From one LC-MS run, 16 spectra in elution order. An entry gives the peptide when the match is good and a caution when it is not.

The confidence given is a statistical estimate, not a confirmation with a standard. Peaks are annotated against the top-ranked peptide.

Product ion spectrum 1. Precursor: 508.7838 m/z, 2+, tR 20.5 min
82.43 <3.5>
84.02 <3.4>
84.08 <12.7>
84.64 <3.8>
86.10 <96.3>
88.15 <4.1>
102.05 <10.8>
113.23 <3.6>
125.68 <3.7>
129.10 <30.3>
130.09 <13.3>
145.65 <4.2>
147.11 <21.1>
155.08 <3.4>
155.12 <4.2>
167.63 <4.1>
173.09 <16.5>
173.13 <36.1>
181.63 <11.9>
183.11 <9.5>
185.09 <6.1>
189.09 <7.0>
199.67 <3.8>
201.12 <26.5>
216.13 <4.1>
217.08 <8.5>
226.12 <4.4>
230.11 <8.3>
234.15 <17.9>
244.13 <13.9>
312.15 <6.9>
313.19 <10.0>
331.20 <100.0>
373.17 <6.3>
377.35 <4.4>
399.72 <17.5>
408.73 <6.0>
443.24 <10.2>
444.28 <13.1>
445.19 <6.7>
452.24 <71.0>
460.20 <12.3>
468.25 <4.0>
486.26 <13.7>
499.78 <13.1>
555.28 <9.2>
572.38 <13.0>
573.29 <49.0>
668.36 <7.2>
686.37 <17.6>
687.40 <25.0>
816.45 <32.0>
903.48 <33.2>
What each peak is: 147.11 = y1 | 234.15 = y2 | 331.20 = y3 | 444.28 = y4 | 572.38 = y5 | 687.40 = y6 | 816.45 = y7 | 408.73 = y7++ | 903.48 = y8 | 452.24 = y8++ | 201.12 = b2 | 445.19 = b4 | 573.29 = b5 | 686.37 = b6 | 129.10 = y1-H2O | 130.09 = y1-NH3 | 216.13 = y2-H2O | 313.19 = y3-H2O | 399.72 = y7-H2O++ | 443.24 = y8-H2O++ | 183.11 = b2-H2O | 312.15 = b3-H2O | 555.28 = b5-H2O | 668.36 = b6-H2O | 173.13 = a2 | 499.78 = p-H2O++ | 185.09 = internal PS | 189.09 = internal SE-CO | 217.08 = internal SE | 244.13 = internal DK | 373.17 = internal EDK | 460.20 = internal SEDK | 486.26 = internal EDKI | 84.08 = imm(K-NH3) | 86.10 = imm(L/I) | 102.05 = imm(E)
Proposed sequence: LSEDKIPSK
Est. probability: 99%
Bond coverage: 8 of 8

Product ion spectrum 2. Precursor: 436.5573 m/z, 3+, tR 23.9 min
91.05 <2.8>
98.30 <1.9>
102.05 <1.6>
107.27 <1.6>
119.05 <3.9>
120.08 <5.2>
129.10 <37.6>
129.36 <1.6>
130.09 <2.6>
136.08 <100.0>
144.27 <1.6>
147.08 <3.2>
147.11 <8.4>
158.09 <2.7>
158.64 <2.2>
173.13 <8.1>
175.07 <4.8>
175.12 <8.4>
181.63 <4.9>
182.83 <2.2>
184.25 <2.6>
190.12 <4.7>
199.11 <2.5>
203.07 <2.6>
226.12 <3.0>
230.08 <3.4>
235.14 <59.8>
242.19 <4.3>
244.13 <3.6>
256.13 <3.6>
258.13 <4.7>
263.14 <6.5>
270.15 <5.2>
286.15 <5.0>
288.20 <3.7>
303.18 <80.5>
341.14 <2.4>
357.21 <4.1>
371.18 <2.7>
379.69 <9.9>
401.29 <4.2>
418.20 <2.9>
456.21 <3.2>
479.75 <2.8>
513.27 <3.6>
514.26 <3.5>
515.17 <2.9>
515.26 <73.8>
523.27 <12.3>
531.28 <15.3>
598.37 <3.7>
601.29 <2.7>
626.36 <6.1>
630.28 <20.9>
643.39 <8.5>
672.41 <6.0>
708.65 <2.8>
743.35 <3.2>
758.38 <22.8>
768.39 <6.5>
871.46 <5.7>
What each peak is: 175.12 = y1 | 303.18 = y2 | 418.20 = y3 | 515.26 = y4 | 258.13 = y4++ | 630.28 = y5 | 758.38 = y6 | 379.69 = y6++ | 871.46 = y7 | 479.75 = y8++ | 523.27 = y9++ | 263.14 = b2 | 158.09 = y1-NH3 | 286.15 = y2-NH3 | 371.18 = y6-NH3++ | 514.26 = y9-H2O++ | 235.14 = a2 | 147.08 = internal SS-CO | 175.07 = internal SS | 242.19 = internal IK | 244.13 = internal KD | 341.14 = internal PDQ | 357.21 = internal IKD | 456.21 = internal KDPD | 136.08 = imm(Y)
Proposed sequence: YVSSIKDPDQR
Est. probability: 99%
Bond coverage: 9 of 10

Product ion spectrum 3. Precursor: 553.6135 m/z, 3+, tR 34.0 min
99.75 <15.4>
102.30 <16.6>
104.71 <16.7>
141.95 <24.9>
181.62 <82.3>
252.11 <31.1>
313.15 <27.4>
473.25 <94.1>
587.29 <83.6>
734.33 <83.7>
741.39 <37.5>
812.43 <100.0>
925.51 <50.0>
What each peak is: 473.25 = y4 | 587.29 = y5 | 734.33 = y6 | 741.39 = b7 | 812.43 = b8 | 925.51 = b9
Proposed sequence: RPITADSALM[+15.9949]NPNSR
Est. probability: 90%
Bond coverage: 5 of 14

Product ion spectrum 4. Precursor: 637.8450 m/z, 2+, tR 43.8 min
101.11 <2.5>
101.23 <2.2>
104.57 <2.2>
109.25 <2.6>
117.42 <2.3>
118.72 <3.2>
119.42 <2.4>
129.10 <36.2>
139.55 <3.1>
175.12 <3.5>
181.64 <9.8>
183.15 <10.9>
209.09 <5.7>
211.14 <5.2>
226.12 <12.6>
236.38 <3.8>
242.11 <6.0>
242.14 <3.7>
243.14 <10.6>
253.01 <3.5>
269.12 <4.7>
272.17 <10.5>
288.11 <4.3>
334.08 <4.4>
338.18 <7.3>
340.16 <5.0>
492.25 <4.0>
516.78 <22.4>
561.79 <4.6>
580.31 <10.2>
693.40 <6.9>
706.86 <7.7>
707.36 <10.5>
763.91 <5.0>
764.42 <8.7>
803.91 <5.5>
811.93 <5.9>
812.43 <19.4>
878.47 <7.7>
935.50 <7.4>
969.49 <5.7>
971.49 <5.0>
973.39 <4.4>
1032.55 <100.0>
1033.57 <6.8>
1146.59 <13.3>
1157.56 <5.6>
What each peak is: 175.12 = y1 | 338.18 = y2 | 580.31 = y4 | 693.40 = y5 | 878.47 = y7 | 935.50 = y8 | 1032.55 = y9 | 516.78 = y9++ | 1146.59 = y10 | 243.14 = b2 | 226.12 = b2-NH3 | 101.11 = a1 | 269.12 = internal NPG | 340.16 = internal PGNA
Proposed sequence: KNPGNALLEYR
Est. probability: 99%
Bond coverage: 8 of 10

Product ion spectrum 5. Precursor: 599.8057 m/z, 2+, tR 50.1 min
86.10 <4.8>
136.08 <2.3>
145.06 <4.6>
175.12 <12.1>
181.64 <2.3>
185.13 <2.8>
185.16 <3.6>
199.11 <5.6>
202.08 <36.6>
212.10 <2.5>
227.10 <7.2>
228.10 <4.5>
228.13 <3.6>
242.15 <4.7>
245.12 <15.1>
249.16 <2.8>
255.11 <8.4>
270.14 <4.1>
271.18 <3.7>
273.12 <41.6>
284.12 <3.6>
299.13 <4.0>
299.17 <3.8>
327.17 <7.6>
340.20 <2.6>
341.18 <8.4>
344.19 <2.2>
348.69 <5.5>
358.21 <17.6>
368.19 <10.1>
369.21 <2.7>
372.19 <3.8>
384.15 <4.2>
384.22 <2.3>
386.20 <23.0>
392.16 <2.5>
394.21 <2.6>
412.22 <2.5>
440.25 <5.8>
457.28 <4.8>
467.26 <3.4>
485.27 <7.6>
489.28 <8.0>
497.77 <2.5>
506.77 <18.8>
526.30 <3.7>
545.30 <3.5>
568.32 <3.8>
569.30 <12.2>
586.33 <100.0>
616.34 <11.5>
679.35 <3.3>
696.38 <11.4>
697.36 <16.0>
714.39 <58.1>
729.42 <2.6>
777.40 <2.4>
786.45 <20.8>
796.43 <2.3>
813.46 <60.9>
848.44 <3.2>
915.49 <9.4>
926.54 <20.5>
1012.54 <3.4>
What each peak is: 175.12 = y1 | 545.30 = y4 | 616.34 = y5 | 729.42 = y6 | 786.45 = y7 | 915.49 = y8 | 1012.54 = y9 | 506.77 = y9++ | 284.12 = b3 | 497.77 = y9-H2O++ | 86.10 = imm(L/I)
Proposed sequence: ADPEGLAEIQR
Est. probability: 90%
Bond coverage: 7 of 10

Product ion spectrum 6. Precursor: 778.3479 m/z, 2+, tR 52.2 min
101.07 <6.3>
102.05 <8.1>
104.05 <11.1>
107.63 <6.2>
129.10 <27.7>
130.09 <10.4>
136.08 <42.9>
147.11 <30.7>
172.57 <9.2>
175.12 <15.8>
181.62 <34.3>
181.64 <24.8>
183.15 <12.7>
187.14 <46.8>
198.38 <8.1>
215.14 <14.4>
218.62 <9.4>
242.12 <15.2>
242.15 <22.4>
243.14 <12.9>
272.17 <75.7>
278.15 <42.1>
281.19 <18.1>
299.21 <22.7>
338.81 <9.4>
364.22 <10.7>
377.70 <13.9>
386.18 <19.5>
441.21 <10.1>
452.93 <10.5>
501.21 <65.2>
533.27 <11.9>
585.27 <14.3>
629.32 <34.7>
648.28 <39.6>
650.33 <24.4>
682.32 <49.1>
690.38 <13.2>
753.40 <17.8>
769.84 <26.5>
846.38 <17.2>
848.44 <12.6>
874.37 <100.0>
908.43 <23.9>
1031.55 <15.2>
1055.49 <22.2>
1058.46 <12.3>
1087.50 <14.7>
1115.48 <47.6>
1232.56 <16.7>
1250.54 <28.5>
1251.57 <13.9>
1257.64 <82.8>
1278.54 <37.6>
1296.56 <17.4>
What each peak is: 147.11 = y1 | 278.15 = y2 | 441.21 = y3 | 585.27 = y5 | 682.32 = y6 | 1055.49 = y9 | 386.18 = b3 | 501.21 = b4 | 648.28 = b5 | 874.37 = b7 | 1058.46 = b9 | 1115.48 = b10 | 1278.54 = b11 | 129.10 = y1-H2O | 130.09 = y1-NH3 | 846.38 = a7 | 1250.54 = a11 | 769.84 = p-NH3++ | 242.12 = internal PSG | 102.05 = imm(E) | 104.05 = imm(M) | 136.08 = imm(Y)
Proposed sequence: RNDDFPEPSGYMK
Est. probability: 99%
Bond coverage: 9 of 12

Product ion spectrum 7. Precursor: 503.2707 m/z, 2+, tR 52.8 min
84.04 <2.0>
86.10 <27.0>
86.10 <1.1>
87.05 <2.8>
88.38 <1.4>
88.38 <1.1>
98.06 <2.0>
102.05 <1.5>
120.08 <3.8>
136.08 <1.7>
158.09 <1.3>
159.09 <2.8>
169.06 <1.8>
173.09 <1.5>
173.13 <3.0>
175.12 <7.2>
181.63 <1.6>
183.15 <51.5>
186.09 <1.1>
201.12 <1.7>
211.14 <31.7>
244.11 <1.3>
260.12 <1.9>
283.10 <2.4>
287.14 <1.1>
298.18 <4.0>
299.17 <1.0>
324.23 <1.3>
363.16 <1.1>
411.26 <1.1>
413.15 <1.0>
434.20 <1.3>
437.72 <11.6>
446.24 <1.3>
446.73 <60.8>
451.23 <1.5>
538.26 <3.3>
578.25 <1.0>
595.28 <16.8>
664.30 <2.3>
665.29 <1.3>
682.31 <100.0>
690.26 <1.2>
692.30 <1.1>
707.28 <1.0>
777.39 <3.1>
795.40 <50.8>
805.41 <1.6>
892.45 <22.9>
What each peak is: 175.12 = y1 | 451.23 = y3 | 538.26 = y4 | 595.28 = y5 | 682.31 = y6 | 795.40 = y7 | 892.45 = y8 | 446.73 = y8++ | 211.14 = b2 | 324.23 = b3 | 411.26 = b4 | 158.09 = y1-NH3 | 287.14 = y2-NH3 | 434.20 = y3-NH3 | 578.25 = y5-NH3 | 664.30 = y6-H2O | 665.29 = y6-NH3 | 777.39 = y7-H2O | 437.72 = y8-H2O++ | 183.15 = a2 | 173.13 = internal LS-CO | 201.12 = internal LS | 298.18 = internal PLS | 84.04 = imm(E-H2O) | 86.10 = imm(L/I) | 102.05 = imm(E) | 120.08 = imm(F)
Proposed sequence: IPLSGSFER
Est. probability: 99%
Bond coverage: 7 of 8

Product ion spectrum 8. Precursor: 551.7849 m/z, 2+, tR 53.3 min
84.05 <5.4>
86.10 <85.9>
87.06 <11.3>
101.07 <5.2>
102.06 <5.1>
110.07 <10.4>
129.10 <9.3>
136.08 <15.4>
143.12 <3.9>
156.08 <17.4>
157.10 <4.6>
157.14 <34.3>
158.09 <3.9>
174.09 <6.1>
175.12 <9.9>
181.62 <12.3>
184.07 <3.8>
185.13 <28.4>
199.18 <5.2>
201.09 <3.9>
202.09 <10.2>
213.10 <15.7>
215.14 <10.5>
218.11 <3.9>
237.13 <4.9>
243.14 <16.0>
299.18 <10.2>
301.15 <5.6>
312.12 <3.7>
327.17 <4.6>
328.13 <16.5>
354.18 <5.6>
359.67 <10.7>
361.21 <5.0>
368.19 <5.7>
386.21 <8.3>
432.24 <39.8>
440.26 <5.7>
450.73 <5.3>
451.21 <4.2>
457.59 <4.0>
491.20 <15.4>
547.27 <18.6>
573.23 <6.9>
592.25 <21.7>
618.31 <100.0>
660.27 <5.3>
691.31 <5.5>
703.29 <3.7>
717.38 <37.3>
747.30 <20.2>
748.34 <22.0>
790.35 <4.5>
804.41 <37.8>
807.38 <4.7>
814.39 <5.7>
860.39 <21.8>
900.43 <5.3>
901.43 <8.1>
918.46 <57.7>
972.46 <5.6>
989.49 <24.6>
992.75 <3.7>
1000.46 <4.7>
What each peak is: 175.12 = y1 | 361.21 = y2 | 432.24 = y3 | 547.27 = y4 | 618.31 = y5 | 717.38 = y6 | 804.41 = y7 | 918.46 = y8 | 989.49 = y9 | 185.13 = b2 | 299.18 = b3 | 386.21 = b4 | 158.09 = y1-NH3 | 901.43 = y8-NH3 | 450.73 = y8-H2O++ | 972.46 = y9-NH3 | 368.19 = b4-H2O | 157.14 = a2 | 174.09 = internal NS-CO | 184.07 = internal NS-H2O | 202.09 = internal NS | 86.10 = imm(L/I) | 87.06 = imm(N)
Proposed sequence: LANSVADAWR
Est. probability: 99%
Bond coverage: 9 of 9
Organism: Arabidopsis thaliana

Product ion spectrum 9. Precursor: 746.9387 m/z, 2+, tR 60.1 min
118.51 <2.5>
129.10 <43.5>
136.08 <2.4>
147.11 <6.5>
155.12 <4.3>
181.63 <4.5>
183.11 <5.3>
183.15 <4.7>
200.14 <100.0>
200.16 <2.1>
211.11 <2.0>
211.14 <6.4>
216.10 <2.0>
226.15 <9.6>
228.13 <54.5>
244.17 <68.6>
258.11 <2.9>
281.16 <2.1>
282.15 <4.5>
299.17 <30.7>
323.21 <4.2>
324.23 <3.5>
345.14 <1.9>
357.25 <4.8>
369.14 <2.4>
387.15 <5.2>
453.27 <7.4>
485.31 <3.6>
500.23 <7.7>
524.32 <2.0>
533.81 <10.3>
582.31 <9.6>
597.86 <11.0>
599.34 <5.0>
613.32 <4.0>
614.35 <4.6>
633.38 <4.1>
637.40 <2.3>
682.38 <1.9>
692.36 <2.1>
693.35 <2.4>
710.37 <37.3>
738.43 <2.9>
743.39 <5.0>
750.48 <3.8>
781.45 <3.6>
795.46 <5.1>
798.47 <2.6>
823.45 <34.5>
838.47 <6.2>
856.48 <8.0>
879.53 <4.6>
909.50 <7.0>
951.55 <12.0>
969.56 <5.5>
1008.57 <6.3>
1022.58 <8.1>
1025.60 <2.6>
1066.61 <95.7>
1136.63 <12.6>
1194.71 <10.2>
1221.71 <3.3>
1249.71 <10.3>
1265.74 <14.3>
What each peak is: 147.11 = y1 | 244.17 = y2 | 357.25 = y3 | 485.31 = y4 | 614.35 = y5 | 743.39 = y6 | 856.48 = y7 | 969.56 = y8 | 1066.61 = y9 | 533.81 = y9++ | 1194.71 = y10 | 597.86 = y10++ | 1265.74 = y11 | 633.38 = y11++ | 228.13 = b2 | 299.17 = b3 | 524.32 = b5 | 637.40 = b6 | 750.48 = b7 | 879.53 = b8 | 1008.57 = b9 | 1136.63 = b10 | 1249.71 = b11 | 129.10 = y1-H2O | 226.15 = y2-H2O | 838.47 = y7-H2O | 951.55 = y8-H2O | 211.11 = b2-NH3 | 281.16 = b3-H2O | 282.15 = b3-NH3 | 200.14 = a2 | 1221.71 = a11 | 738.43 = p-NH3++ | 183.15 = internal PI-CO | 211.14 = internal PI | 258.11 = internal EQ | 324.23 = internal PII | 369.14 = internal EEQ-H2O | 387.15 = internal EEQ | 453.27 = internal PIIE | 500.23 = internal IEEQ | 582.31 = internal PIIEE | 710.37 = internal PIIEEQ
Proposed sequence: NIAKPIIEEQIPK
Est. probability: 99%
Bond coverage: 11 of 12

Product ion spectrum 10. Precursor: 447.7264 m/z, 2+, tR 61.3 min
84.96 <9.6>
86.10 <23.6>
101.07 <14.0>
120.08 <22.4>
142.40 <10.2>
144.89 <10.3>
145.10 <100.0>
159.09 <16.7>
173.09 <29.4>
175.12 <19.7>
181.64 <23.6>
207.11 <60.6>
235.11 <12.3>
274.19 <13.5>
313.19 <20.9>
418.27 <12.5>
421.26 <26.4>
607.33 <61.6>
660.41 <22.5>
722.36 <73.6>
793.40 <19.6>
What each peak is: 175.12 = y1 | 274.19 = y2 | 421.26 = y3 | 607.33 = y4 | 722.36 = y5 | 793.40 = y6 | 173.09 = b2 | 145.10 = a2 | 120.08 = imm(F) | 159.09 = imm(W)
Proposed sequence: TADWFVR
Est. probability: 99%
Bond coverage: 6 of 6

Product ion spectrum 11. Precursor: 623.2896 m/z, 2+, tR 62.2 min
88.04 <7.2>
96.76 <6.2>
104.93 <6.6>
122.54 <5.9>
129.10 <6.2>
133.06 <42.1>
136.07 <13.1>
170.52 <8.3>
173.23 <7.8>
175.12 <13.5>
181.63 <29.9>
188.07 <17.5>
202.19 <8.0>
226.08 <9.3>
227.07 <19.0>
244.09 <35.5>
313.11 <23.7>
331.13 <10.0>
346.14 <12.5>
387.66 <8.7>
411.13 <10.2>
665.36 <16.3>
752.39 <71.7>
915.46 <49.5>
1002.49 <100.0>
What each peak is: 175.12 = y1 | 665.36 = y5 | 752.39 = y6 | 915.46 = y7 | 1002.49 = y8 | 244.09 = b2 | 331.13 = b3 | 226.08 = b2-H2O | 227.07 = b2-NH3 | 313.11 = b3-H2O | 88.04 = a1 | 136.07 = imm(Y)
Proposed sequence: DQSYSETFLR
Est. probability: 99%
Bond coverage: 5 of 9

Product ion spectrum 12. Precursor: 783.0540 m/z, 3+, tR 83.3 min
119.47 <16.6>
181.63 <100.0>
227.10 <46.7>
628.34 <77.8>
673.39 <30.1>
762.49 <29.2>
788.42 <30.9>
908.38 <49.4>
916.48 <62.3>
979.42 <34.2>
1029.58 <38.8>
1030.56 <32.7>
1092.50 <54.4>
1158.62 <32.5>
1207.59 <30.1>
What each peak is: 673.39 = y6 | 788.42 = y7 | 916.48 = y8 | 1029.58 = y9 | 1158.62 = y10 | 628.34 = y11++ | 979.42 = b10 | 1092.50 = b11 | 227.10 = internal PE
Proposed sequence: ALPGHSDEDGLPELQDNTVLAR
Est. probability: 90%
Bond coverage: 7 of 21

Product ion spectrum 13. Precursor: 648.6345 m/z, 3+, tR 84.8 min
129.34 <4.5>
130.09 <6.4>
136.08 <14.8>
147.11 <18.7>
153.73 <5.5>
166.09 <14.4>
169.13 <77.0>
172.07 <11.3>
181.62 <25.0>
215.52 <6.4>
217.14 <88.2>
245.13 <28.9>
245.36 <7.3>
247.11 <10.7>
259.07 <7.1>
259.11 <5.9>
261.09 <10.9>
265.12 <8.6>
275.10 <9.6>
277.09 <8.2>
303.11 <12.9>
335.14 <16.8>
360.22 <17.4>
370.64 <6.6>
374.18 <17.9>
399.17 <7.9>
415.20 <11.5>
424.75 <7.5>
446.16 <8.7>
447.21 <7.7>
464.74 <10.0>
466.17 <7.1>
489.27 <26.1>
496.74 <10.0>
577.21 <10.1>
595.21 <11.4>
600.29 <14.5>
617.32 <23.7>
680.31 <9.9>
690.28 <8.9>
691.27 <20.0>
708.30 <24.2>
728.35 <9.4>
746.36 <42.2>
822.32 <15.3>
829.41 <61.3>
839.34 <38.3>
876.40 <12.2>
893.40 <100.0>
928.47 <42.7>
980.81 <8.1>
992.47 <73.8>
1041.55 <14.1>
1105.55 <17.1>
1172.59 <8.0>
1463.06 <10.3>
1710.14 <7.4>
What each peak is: 147.11 = y1 | 360.22 = y3 | 489.27 = y4 | 617.32 = y5 | 746.36 = y6 | 893.40 = y7 | 447.21 = y7++ | 992.47 = y8 | 496.74 = y8++ | 1105.55 = y9 | 245.13 = b2 | 374.18 = b3 | 708.30 = b6 | 839.34 = b7 | 130.09 = y1-NH3 | 600.29 = y5-NH3 | 829.41 = y7-CH4SO | 928.47 = y8-CH4SO | 464.74 = y8-CH4SO++ | 1041.55 = y9-CH4SO | 1172.59 = y10-CH4SO | 691.27 = b6-NH3 | 822.32 = b7-NH3 | 217.14 = a2 | 680.31 = a6 | 172.07 = internal GN | 247.11 = internal VM[+15.9949] | 261.09 = internal ME | 277.09 = internal M[+15.9949]E | 303.11 = internal GNM | 335.14 = internal YGN | 466.17 = internal YGNM | 136.08 = imm(Y)
Proposed sequence: LMEYGNMLVM[+15.9949]EQENVK
Est. probability: 99%
Bond coverage: 11 of 15

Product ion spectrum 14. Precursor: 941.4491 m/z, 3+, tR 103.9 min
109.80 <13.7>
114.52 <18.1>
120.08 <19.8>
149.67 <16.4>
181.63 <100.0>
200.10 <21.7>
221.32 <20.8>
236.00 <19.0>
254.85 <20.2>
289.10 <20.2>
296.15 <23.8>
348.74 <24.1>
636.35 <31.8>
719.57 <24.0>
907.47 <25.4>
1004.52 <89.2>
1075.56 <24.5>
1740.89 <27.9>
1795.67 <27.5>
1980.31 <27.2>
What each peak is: 636.35 = y5 | 907.47 = y8 | 1004.52 = y9 | 1075.56 = y10 | 200.10 = b2 | 120.08 = imm(F)
Proposed sequence: AQAQVLEPNGFSFDGADAPGVDYALNR
Est. probability: 60%

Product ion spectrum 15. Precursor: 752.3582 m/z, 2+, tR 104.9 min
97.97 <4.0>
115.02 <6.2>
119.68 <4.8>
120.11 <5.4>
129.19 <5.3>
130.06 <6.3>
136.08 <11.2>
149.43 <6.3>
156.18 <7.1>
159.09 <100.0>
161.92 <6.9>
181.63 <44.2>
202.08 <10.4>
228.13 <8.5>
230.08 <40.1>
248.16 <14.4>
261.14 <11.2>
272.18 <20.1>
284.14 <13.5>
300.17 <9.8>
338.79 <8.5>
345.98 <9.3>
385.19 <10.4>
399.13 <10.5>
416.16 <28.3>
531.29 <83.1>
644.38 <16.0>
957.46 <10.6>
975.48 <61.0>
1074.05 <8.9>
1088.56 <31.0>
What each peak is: 248.16 = y2 | 531.29 = y4 | 644.38 = y5 | 975.48 = y8 | 1088.56 = y9 | 230.08 = b2 | 416.16 = b3 | 957.46 = y8-H2O | 399.13 = b3-NH3 | 202.08 = a2 | 272.18 = internal WI-CO | 284.14 = internal PW | 300.17 = internal WI | 385.19 = internal PWT | 159.09 = imm(W)
Proposed sequence: DNWIDTDLPWTK
Est. probability: 99%
Bond coverage: 6 of 11

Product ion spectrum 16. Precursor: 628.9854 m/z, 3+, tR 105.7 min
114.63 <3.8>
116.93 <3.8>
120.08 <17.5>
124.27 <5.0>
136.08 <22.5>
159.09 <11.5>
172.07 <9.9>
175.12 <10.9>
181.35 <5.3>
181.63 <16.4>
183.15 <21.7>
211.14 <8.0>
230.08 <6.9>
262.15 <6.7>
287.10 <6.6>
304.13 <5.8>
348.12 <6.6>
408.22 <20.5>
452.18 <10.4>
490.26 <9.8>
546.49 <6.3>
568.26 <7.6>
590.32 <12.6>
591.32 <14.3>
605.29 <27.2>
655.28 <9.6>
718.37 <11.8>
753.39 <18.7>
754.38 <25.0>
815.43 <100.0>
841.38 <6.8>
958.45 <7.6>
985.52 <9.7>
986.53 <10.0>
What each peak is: 175.12 = y1 | 262.15 = y2 | 490.26 = y4 | 605.29 = y5 | 718.37 = y6 | 815.43 = y7 | 408.22 = y7++ | 985.52 = y9 | 172.07 = b2 | 287.10 = b3 | 655.28 = b6-H2O | 183.15 = internal LP-CO | 211.14 = internal LP | 159.09 = imm(W)
Proposed sequence: NGDWSIVQGLPIDEVSR
Est. probability: 99%
Bond coverage: 9 of 16

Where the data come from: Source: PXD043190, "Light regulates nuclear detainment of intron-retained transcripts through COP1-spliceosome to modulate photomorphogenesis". The sample was sourced from Arabidopsis thaliana. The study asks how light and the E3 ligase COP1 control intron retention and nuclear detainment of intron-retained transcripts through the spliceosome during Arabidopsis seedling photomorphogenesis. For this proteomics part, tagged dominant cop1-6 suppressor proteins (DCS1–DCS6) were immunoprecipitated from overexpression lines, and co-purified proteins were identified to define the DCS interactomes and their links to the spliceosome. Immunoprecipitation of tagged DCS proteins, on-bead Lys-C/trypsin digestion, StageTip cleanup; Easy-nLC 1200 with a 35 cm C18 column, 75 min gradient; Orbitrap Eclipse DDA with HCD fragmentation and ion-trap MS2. The sample: genotype: DCS1 overexpression (YFP tag); treatment: immunoprecipitation bait DCS1 (YFP tag). Enzyme: trypsin. The technique used to fragment the peptides was HCD.